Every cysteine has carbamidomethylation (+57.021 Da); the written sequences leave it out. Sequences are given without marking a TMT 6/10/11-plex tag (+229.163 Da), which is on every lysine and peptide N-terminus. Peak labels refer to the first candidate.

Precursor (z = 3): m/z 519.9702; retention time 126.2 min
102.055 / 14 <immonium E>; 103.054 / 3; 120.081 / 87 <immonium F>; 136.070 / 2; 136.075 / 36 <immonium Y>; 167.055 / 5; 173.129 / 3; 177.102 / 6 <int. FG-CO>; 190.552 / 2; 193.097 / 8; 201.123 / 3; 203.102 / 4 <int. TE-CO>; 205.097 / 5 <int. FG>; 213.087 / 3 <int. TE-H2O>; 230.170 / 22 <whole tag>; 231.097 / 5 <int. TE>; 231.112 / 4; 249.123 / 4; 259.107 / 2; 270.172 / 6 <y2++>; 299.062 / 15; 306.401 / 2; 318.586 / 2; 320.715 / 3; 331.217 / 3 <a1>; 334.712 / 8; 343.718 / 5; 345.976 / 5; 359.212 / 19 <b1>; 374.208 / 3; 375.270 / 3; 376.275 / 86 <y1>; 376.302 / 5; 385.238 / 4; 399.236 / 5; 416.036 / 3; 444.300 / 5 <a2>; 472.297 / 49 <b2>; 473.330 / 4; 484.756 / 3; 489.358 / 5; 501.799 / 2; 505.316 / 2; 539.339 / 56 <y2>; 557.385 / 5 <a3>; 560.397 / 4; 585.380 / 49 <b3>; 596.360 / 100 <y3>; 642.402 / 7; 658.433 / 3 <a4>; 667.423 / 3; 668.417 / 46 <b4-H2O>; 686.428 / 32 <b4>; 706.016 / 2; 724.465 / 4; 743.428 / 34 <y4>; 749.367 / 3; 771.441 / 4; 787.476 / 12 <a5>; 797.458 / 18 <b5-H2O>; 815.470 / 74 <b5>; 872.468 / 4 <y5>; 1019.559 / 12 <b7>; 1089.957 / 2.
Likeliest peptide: ELLTEFGYK (prob. 99%)
Modified residues: only the fixed ones; Formula: C68[13C]8H118N12[15N]2O20; Theoretical neutral mass: 1556.8856 Da; Precursor error: +2.0 ppm; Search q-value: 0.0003; Source protein: Elongation factor Tu (TUFM, A0ABI7Z494)

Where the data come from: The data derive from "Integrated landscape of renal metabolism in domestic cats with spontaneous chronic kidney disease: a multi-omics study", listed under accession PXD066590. The sample analysed here came from Felis catus. Experimental condition: material: kidney medulla. The protein sample was treated with trypsin for digestion. Instrument: Orbitrap Fusion Lumos.